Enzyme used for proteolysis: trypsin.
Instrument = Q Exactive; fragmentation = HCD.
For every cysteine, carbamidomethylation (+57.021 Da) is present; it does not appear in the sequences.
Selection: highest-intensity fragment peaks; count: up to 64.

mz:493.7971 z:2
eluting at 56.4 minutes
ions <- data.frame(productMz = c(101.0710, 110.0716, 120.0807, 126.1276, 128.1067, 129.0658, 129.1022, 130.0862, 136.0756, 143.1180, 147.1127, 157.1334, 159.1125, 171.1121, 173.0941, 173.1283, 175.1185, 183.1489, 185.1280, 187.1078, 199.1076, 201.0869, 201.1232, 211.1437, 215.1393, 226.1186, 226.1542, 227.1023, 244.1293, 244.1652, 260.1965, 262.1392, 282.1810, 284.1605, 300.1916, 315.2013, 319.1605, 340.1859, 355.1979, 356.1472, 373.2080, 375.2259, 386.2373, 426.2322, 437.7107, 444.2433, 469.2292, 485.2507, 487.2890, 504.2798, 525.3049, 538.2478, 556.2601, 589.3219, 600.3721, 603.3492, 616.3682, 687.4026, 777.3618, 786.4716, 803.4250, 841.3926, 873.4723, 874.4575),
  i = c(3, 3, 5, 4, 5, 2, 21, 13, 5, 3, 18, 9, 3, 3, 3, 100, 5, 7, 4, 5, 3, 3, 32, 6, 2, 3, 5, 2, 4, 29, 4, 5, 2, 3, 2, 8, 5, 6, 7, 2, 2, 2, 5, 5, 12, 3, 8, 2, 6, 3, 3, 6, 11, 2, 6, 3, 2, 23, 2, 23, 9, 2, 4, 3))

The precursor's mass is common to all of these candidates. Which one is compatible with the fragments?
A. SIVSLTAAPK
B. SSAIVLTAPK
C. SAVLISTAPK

Answer: A (SIVSLTAAPK).

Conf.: 99%
Fragment matches: y1 147.1127; y2 244.1652; y3 315.2013; y4 386.2373; y5 487.2890; y6 600.3721; y7 687.4026; y8 786.4716; b2 201.1232; b3 300.1916; y1-H2O 129.1022; y1-NH3 130.0862; y2-H2O 226.1542; b3-H2O 282.1810; a2 173.1283; int(VS-CO) 159.1125; int(VS) 187.1078; int(LT) 215.1393; int(TAA-H2O) 226.1186; int(TAA) 244.1293; int(SLTA) 373.2080